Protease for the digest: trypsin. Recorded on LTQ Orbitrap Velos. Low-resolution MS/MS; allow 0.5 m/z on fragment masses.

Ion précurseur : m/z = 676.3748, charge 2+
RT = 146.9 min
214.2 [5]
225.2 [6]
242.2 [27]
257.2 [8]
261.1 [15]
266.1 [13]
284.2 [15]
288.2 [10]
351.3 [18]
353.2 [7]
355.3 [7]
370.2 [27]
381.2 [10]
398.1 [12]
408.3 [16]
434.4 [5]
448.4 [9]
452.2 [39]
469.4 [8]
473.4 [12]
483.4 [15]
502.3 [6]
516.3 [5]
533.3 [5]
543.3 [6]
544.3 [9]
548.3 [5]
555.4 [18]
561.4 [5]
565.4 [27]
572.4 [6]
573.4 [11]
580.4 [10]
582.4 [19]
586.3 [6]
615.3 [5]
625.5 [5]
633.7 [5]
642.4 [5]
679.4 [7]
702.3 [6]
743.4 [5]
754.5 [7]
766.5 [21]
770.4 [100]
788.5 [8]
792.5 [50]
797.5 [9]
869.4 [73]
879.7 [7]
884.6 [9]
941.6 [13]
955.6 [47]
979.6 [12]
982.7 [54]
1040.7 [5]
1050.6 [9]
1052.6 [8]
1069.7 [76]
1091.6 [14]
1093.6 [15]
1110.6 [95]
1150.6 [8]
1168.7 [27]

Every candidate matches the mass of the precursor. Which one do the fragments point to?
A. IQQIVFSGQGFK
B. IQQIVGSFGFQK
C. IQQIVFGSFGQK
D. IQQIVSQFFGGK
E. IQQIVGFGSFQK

Which one? D, IQQIVSQFFGGK. The matched b and y ions number 10 for A, 9 for B, 9 for C, 13 for D and 9 for E.

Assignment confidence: secure
Peak identities:
a2	214.2
b2-NH3	225.2
b2	242.2
y3	261.1
b3-NH3	353.2
b3	370.2
y4	408.3
b4	483.4
y5	555.4
b5-NH3	565.4
b5	582.4
y7	770.4
b7	797.5
y8	869.4
y9	982.7
b9	1091.6
y10-NH3	1093.6
y10	1110.6